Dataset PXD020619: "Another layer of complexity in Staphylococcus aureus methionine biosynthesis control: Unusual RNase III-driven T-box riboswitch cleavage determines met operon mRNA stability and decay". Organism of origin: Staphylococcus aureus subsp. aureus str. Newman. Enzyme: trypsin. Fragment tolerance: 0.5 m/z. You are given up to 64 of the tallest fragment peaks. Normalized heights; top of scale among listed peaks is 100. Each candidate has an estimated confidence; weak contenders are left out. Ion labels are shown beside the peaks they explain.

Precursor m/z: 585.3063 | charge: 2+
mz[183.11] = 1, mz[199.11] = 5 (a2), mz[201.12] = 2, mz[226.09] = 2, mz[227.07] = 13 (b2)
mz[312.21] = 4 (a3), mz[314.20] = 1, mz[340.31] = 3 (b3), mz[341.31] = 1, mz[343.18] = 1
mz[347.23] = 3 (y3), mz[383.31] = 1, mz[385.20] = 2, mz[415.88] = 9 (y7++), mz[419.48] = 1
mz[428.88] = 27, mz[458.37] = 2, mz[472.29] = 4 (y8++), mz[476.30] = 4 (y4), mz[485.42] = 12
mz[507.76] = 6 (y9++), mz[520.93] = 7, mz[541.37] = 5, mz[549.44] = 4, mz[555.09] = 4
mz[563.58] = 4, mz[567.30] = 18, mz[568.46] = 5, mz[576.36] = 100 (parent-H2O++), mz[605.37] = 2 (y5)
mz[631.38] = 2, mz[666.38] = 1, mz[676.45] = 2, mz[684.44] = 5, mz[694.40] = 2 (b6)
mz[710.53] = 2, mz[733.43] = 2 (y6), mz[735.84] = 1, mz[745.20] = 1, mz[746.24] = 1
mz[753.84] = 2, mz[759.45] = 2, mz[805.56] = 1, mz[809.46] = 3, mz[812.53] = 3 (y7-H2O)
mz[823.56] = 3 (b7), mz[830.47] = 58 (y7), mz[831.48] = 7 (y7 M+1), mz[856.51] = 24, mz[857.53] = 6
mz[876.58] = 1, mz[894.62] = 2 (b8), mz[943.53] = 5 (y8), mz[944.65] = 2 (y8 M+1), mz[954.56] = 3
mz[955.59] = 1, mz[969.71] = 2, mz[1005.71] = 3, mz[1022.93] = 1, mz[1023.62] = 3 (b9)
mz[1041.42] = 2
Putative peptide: [+26.0157]-EALPKEEAEK, 75%
Neutral mass: 1168.598 Da